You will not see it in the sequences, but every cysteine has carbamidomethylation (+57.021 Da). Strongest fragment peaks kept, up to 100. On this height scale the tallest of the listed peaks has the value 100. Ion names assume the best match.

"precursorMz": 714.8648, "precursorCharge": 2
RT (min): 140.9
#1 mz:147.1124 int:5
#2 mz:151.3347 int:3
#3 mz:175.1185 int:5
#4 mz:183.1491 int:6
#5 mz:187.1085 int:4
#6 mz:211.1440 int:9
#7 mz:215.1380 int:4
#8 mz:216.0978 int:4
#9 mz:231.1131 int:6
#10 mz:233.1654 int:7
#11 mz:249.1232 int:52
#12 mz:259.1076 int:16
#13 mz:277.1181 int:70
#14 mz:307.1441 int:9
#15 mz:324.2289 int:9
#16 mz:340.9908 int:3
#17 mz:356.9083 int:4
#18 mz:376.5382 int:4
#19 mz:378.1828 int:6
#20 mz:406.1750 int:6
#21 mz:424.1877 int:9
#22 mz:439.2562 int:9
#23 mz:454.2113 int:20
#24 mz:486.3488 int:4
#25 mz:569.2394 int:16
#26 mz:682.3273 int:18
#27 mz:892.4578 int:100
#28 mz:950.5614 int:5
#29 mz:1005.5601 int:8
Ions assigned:
147.1124,y1
307.1441,y2
454.2113,y3
569.2394,y4
682.3273,y5
892.4578,y7
277.1181,b2
424.1877,b3
259.1076,b2-18
406.1750,b3-18
249.1232,a2
183.1491,int(IP-28)
211.1440,int(IP)
324.2289,int(IPL)
439.2562,int(PLLD)
Call: EFFIPLLDFCK
Confidence: very strong
Modified residues: only the fixed ones
Chemical formula: C70H101N13O17S
Monoisotopic mass: 1427.7159 Da
Precursor error: -0.6 ppm
Share of listed intensity explained: 84%
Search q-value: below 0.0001
Source protein: Acetylornithine aminotransferase (B9G79_17650, A0A1Z3NCR8)
Protein's organism: Bdellovibrio bacteriovorus
Measured neutral mass: 1427.715 Da

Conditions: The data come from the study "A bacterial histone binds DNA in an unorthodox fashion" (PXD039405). Sample details: organism: Bdellovibrio bacteriovorus; material: cells; extract: whole cell extract; method: Q Exactive, HCD, 120 min gradient. The enzyme used for digestion was trypsin. Ion dissociation was performed by HCD.